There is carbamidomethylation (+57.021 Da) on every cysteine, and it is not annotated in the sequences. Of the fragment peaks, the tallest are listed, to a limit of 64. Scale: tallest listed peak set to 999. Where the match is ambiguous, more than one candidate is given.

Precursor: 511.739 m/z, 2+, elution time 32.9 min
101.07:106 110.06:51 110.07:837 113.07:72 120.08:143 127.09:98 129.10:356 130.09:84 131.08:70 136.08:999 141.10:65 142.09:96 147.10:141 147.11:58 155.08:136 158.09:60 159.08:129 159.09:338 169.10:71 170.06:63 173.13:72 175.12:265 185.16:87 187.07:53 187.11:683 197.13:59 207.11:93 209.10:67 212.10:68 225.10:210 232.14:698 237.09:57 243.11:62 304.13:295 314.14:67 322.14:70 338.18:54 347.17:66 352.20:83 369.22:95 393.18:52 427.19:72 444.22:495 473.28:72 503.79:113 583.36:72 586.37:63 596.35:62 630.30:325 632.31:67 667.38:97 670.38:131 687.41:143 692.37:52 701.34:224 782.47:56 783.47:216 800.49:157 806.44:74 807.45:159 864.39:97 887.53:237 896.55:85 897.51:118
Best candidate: GTYAWPDGR [0.99]
Explained intensity: 40% | Backbone bonds with an ion: 7 of 8 | Precursor neutral mass: 1021.463 Da | Residues the ladder does not order: G1-T2
What each peak is: {"a2": 131.08, "immonium Y": 136.08, "y1-NH3": 158.09, "b2": 159.08, "immonium W": 159.09, "y1": 175.12, "y2": 232.14, "b3-H2O": 304.13, "b3": 322.14, "y3": 347.17, "b4": 393.18, "y4-NH3": 427.19, "y4": 444.22, "y5": 630.30, "y6": 701.34}

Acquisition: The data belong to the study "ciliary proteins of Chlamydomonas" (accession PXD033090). The sample material stems from Chlamydomonas reinhardtii. The sample: strain: 21gr (CC-1690, mt+); genotype: wild type; material: cilia. Proteolysis: trypsin. MS2 spectra: HCD, acquired on Q Exactive HF.